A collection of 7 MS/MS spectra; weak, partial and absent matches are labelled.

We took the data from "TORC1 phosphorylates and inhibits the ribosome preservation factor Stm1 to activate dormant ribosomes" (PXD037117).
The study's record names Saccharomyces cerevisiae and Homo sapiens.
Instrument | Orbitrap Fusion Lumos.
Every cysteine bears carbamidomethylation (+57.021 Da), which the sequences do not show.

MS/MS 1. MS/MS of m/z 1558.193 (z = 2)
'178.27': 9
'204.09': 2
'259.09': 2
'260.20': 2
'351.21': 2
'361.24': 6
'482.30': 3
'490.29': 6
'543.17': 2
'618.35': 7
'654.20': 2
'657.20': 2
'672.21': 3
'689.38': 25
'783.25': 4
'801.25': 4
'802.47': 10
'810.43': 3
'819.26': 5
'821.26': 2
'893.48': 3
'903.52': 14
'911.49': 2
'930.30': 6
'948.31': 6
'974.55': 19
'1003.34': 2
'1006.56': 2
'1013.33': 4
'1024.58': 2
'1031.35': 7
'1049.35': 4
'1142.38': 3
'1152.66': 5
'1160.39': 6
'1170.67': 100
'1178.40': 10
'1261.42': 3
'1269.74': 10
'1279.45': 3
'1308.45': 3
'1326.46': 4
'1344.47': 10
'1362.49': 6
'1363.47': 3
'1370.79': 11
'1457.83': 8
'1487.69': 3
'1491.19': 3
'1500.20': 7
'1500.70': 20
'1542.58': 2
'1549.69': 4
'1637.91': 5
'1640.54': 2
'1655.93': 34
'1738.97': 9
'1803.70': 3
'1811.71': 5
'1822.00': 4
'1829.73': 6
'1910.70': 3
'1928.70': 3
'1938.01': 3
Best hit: GSGEDDEEETETT(ph)PTSTVPVATIAQETLK [0.95]
Modifications: phosphorylation on T13
Measured neutral mass: 3114.371 Da
Interpreted peaks:
'178.27': 9 n/a
'204.09': 2 n/a
'259.09': 2 internal EE
'260.20': 2 y2
'351.21': 2 n/a
'361.24': 6 y3
'482.30': 3 internal PVATI
'490.29': 6 y4
'543.17': 2 b6-H2O
'618.35': 7 y5
'654.20': 2 n/a
'657.20': 2 n/a
'672.21': 3 b7-H2O
'689.38': 25 y6
'783.25': 4 n/a
'801.25': 4 b8-H2O
'802.47': 10 y7
'810.43': 3 n/a
'819.26': 5 b8
'821.26': 2 n/a
'893.48': 3 n/a
'903.52': 14 y8
'911.49': 2 n/a
'930.30': 6 b9-H2O
'948.31': 6 b9
'974.55': 19 y9
'1003.34': 2 n/a
'1006.56': 2 n/a
'1013.33': 4 n/a
'1024.58': 2 n/a
'1031.35': 7 b10-H2O
'1049.35': 4 b10
'1142.38': 3 n/a
'1152.66': 5 y11-H2O
'1160.39': 6 b11-H2O
'1170.67': 100 y11
'1178.40': 10 b11
'1261.42': 3 n/a
'1269.74': 10 y12
'1279.45': 3 b12
'1308.45': 3 n/a
'1326.46': 4 n/a
'1344.47': 10 n/a
'1362.49': 6 b13-H3PO4
'1363.47': 3 b13-H3PO4 isotope
'1370.79': 11 y13
'1457.83': 8 y14
'1487.69': 3 n/a
'1491.19': 3 n/a
'1500.20': 7 n/a
'1500.70': 20 n/a
'1542.58': 2 n/a
'1549.69': 4 precursor-NH3++
'1637.91': 5 y16-H2O
'1640.54': 2 b15-H2O
'1655.93': 34 y16
'1738.97': 9 y17-H3PO4
'1803.70': 3 n/a
'1811.71': 5 n/a
'1822.00': 4 n/a
'1829.73': 6 n/a
'1910.70': 3 n/a
'1928.70': 3 n/a
'1938.01': 3 n/a

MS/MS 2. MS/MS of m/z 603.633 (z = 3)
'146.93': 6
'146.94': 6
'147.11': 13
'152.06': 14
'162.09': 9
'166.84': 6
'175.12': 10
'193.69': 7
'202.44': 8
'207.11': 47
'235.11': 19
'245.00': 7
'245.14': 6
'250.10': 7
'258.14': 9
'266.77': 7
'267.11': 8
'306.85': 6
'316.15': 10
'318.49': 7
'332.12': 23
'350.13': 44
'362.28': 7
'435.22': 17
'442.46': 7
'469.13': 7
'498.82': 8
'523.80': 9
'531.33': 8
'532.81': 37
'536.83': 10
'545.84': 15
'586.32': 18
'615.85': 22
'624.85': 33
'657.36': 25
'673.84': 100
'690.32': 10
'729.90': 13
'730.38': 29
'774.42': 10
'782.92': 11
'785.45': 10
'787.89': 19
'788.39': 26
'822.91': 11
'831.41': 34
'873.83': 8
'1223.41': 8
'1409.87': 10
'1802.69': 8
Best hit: FSDLPSS(ph)PIKAPNVEK [0.95]
Modifications: phosphorylation on S7
Measured neutral mass: 1807.877 Da
Interpreted peaks:
'146.93': 6 n/a
'146.94': 6 n/a
'147.11': 13 y1
'152.06': 14 n/a
'162.09': 9 n/a
'166.84': 6 n/a
'175.12': 10 n/a
'193.69': 7 n/a
'202.44': 8 n/a
'207.11': 47 a2
'235.11': 19 b2
'245.00': 7 n/a
'245.14': 6 y4++
'250.10': 7 n/a
'258.14': 9 y2-H2O
'266.77': 7 n/a
'267.11': 8 n/a
'306.85': 6 n/a
'316.15': 10 internal SDL
'318.49': 7 n/a
'332.12': 23 b3-H2O
'350.13': 44 b3
'362.28': 7 n/a
'435.22': 17 n/a
'442.46': 7 n/a
'469.13': 7 n/a
'498.82': 8 n/a
'523.80': 9 n/a
'531.33': 8 n/a
'532.81': 37 y10-H3PO4++
'536.83': 10 n/a
'545.84': 15 n/a
'586.32': 18 y5
'615.85': 22 n/a
'624.85': 33 y12-H3PO4++
'657.36': 25 y6
'673.84': 100 y12++
'690.32': 10 internal PSS(ph)PIK
'729.90': 13 n/a
'730.38': 29 y13++
'774.42': 10 n/a
'782.92': 11 n/a
'785.45': 10 y7
'787.89': 19 y14++
'788.39': 26 y14++ isotope
'822.91': 11 n/a
'831.41': 34 y15++
'873.83': 8 n/a
'1223.41': 8 n/a
'1409.87': 10 n/a
'1802.69': 8 n/a

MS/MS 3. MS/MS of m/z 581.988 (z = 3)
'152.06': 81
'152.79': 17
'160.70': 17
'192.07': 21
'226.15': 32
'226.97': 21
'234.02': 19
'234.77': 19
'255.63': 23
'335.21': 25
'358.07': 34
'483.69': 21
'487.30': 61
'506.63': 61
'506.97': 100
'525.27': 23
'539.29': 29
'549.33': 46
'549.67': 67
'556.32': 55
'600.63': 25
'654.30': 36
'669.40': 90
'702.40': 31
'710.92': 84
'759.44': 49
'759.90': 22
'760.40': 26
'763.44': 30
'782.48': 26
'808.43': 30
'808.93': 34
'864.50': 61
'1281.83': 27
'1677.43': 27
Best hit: no reliable match
Measured neutral mass: 1742.942 Da

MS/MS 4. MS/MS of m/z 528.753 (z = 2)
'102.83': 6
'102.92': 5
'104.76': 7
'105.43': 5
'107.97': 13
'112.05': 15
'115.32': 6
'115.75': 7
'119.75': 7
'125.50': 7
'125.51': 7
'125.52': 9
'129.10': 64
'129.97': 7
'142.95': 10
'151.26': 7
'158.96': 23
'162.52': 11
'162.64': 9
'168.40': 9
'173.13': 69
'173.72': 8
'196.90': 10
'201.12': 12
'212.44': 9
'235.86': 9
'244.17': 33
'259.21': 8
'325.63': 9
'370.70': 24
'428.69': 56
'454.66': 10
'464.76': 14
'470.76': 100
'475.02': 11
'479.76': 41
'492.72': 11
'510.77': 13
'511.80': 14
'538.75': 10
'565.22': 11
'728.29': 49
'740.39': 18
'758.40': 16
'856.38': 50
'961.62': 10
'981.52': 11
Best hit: unidentified
Measured neutral mass: 1055.491 Da

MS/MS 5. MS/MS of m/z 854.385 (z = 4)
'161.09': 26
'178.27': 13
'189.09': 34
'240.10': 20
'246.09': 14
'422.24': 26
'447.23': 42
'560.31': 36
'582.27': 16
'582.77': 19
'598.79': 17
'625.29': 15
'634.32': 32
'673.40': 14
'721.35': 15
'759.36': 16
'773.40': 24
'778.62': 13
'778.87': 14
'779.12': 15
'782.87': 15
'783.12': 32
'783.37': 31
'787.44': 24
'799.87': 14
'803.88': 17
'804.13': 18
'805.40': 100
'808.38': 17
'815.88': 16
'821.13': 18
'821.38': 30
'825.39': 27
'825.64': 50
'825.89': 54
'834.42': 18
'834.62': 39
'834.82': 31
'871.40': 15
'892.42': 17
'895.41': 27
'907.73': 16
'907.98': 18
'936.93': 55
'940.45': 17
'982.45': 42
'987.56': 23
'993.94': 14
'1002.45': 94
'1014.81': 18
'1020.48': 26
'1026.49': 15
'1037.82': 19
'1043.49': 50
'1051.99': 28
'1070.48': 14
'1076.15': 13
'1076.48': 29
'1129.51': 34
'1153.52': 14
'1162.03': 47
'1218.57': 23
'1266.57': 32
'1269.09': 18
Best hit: STS(ph)GTNLHTLGYVMNQNHLHFSSSSPDFQK [0.55]; alternatively STSGT(ph)NLHTLGYVMNQNHLHFSSSSPDFQK [0.25]; alternatively S(ph)TSGTNLHTLGYVMNQNHLHFSSSSPDFQK [0.10]
The site of the modification is ambiguous.
Measured neutral mass: 3413.511 Da
Interpreted peaks, assuming the first:
'161.09': 26 a2
'178.27': 13 n/a
'189.09': 34 b2
'240.10': 20 n/a
'246.09': 14 internal MN
'422.24': 26 y3
'447.23': 42 n/a
'560.31': 36 n/a
'582.27': 16 n/a
'582.77': 19 n/a
'598.79': 17 n/a
'625.29': 15 n/a
'634.32': 32 y5
'673.40': 14 n/a
'721.35': 15 y6
'759.36': 16 n/a
'773.40': 24 n/a
'778.62': 13 n/a
'778.87': 14 n/a
'779.12': 15 n/a
'782.87': 15 n/a
'783.12': 32 n/a
'783.37': 31 n/a
'787.44': 24 n/a
'799.87': 14 n/a
'803.88': 17 n/a
'804.13': 18 n/a
'805.40': 100 n/a
'808.38': 17 y7
'815.88': 16 y14++
'821.13': 18 n/a
'821.38': 30 n/a
'825.39': 27 n/a
'825.64': 50 n/a
'825.89': 54 n/a
'834.42': 18 n/a
'834.62': 39 n/a
'834.82': 31 n/a
'871.40': 15 y15-NH3++
'892.42': 17 n/a
'895.41': 27 y8
'907.73': 16 n/a
'907.98': 18 n/a
'936.93': 55 y16++
'940.45': 17 n/a
'982.45': 42 y9
'987.56': 23 n/a
'993.94': 14 y17-NH3++
'1002.45': 94 y17++
'1014.81': 18 n/a
'1020.48': 26 y27+++
'1026.49': 15 n/a
'1037.82': 19 n/a
'1043.49': 50 n/a
'1051.99': 28 y18++
'1070.48': 14 n/a
'1076.15': 13 y28+++
'1076.48': 29 y28+++ isotope
'1129.51': 34 y10
'1153.52': 14 y20-NH3++
'1162.03': 47 y20++
'1218.57': 23 y21++
'1266.57': 32 y11
'1269.09': 18 y22++

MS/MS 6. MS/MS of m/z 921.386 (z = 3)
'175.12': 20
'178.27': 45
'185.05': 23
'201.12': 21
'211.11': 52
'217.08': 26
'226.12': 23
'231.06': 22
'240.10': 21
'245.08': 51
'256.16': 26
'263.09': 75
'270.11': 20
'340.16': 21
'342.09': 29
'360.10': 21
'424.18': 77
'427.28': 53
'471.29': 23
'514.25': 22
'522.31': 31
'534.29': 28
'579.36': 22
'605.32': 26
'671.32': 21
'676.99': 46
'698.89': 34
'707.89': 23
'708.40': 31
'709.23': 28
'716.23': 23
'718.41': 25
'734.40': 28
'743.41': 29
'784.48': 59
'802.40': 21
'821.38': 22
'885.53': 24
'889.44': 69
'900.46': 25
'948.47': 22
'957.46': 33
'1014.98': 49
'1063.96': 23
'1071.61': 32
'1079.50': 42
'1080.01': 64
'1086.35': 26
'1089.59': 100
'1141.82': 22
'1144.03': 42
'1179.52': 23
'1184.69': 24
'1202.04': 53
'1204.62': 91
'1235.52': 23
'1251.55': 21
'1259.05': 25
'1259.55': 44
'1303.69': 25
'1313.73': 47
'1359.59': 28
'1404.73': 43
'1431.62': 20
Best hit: RAAKPFITWLETAES(ph)DDDEEDDE [0.80]; alternatively RAAKPFITWLET(ph)AESDDDEEDDE [0.20]
The site of the modification is ambiguous.
Measured neutral mass: 2761.136 Da
Interpreted peaks, assuming the first:
'175.12': 20 n/a
'178.27': 45 n/a
'185.05': 23 n/a
'201.12': 21 n/a
'211.11': 52 n/a
'217.08': 26 n/a
'226.12': 23 n/a
'231.06': 22 n/a
'240.10': 21 n/a
'245.08': 51 y2-H2O
'256.16': 26 n/a
'263.09': 75 y2
'270.11': 20 n/a
'340.16': 21 n/a
'342.09': 29 n/a
'360.10': 21 y3-H2O
'424.18': 77 n/a
'427.28': 53 b4
'471.29': 23 n/a
'514.25': 22 n/a
'522.31': 31 n/a
'534.29': 28 n/a
'579.36': 22 n/a
'605.32': 26 n/a
'671.32': 21 n/a
'676.99': 46 n/a
'698.89': 34 b12-H2O++
'707.89': 23 b12++
'708.40': 31 b12++ isotope
'709.23': 28 n/a
'716.23': 23 n/a
'718.41': 25 n/a
'734.40': 28 b13-H2O++
'743.41': 29 b13++
'784.48': 59 b7
'802.40': 21 n/a
'821.38': 22 n/a
'885.53': 24 b8
'889.44': 69 n/a
'900.46': 25 n/a
'948.47': 22 n/a
'957.46': 33 b17-H3PO4++
'1014.98': 49 b18-H3PO4++
'1063.96': 23 b18++
'1071.61': 32 b9
'1079.50': 42 b19-H3PO4++
'1080.01': 64 b19-H3PO4++ isotope
'1086.35': 26 n/a
'1089.59': 100 n/a
'1141.82': 22 n/a
'1144.03': 42 b20-H3PO4++
'1179.52': 23 n/a
'1184.69': 24 b10
'1202.04': 53 n/a
'1204.62': 91 n/a
'1235.52': 23 n/a
'1251.55': 21 n/a
'1259.05': 25 b22-H3PO4++
'1259.55': 44 b22-H3PO4++ isotope
'1303.69': 25 n/a
'1313.73': 47 b11
'1359.59': 28 n/a
'1404.73': 43 n/a
'1431.62': 20 n/a

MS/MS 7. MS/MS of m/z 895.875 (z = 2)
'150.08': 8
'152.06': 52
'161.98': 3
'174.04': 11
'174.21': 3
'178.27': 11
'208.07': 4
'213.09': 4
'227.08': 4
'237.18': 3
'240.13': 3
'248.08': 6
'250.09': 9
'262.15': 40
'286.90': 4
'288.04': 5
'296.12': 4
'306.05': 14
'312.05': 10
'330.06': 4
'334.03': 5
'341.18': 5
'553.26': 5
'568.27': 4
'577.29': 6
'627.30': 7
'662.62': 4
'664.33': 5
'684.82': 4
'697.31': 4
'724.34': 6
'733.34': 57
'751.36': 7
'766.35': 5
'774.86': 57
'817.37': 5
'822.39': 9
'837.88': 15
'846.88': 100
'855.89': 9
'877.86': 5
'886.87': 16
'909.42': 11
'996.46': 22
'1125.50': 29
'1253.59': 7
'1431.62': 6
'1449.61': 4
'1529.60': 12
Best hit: SGT(ph)PDKESSASSSLDSR [0.65]; alternatively S(ph)GTPDKESSASSSLDSR [0.35]
The site of the modification is ambiguous.
Measured neutral mass: 1789.735 Da
Interpreted peaks, assuming the first:
'150.08': 8 n/a
'152.06': 52 n/a
'161.98': 3 n/a
'174.04': 11 n/a
'174.21': 3 n/a
'178.27': 11 n/a
'208.07': 4 n/a
'213.09': 4 internal PD
'227.08': 4 n/a
'237.18': 3 n/a
'240.13': 3 n/a
'248.08': 6 n/a
'250.09': 9 n/a
'262.15': 40 y2
'286.90': 4 n/a
'288.04': 5 n/a
'296.12': 4 n/a
'306.05': 14 n/a
'312.05': 10 n/a
'330.06': 4 n/a
'334.03': 5 n/a
'341.18': 5 internal PDK
'553.26': 5 n/a
'568.27': 4 b6-H3PO4
'577.29': 6 y5
'627.30': 7 y12++
'662.62': 4 n/a
'664.33': 5 y6
'684.82': 4 y13++
'697.31': 4 b7-H3PO4
'724.34': 6 y14-H2O++
'733.34': 57 y14++
'751.36': 7 y7
'766.35': 5 n/a
'774.86': 57 y15-H3PO4++
'817.37': 5 n/a
'822.39': 9 y8
'837.88': 15 n/a
'846.88': 100 precursor-H3PO4++
'855.89': 9 n/a
'877.86': 5 n/a
'886.87': 16 precursor-H2O++
'909.42': 11 y9
'996.46': 22 y10
'1125.50': 29 y11
'1253.59': 7 y12
'1431.62': 6 b15-H3PO4
'1449.61': 4 n/a
'1529.60': 12 b15